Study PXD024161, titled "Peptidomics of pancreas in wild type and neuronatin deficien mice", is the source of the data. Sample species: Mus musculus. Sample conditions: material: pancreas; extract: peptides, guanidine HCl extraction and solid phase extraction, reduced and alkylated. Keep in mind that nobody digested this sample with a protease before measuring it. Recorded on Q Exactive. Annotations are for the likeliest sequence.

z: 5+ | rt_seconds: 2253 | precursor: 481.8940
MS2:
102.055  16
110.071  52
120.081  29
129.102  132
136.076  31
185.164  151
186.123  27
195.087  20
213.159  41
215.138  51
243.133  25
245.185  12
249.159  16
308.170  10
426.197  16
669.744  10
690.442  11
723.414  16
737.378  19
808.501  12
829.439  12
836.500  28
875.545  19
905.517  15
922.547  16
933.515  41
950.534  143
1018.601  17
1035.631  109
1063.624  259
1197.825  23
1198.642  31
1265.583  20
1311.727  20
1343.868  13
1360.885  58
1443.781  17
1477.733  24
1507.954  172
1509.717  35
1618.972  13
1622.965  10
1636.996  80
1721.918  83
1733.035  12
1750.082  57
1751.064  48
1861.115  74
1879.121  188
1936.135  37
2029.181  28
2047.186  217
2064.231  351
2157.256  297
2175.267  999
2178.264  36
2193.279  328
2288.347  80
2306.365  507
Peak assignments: 1197.825 is y10 | 1360.885 is y11 +Y | 1507.954 is y12 +F | 1636.996 is y13 +E | 1750.082 is y14 +L | 875.545 is y14^2 | 1879.121 is y15 +E | 669.744 is y16^3 +K | 2064.231 is y17 +G | 2193.279 is y18 +E | 2306.365 is y19 +L | 213.159 is b2 +VL | 129.102 is y1-18 | 186.123 is y2-18 | 1343.868 is y11-17 | 1861.115 is y15-18 | 2175.267 is y18-18 | 2288.347 is y19-18 | 185.164 is a2 | 215.138 is int(LE-28) | 243.133 is int(LE) | 102.055 is imm E | 120.081 is imm F | 136.076 is imm Y
Candidate: VLEGKELEFYLRKIKARKGK
How sure: almost certain, 99%
Also possible: none found
Monoisotopic mass: 2404.4318 Da
Matched intensity: 66%
Cleavages seen: 10 of 19
Species: Mus musculus
Precursor neutral mass: 2404.434 Da
Order not fixed by the main ion series: L11-K20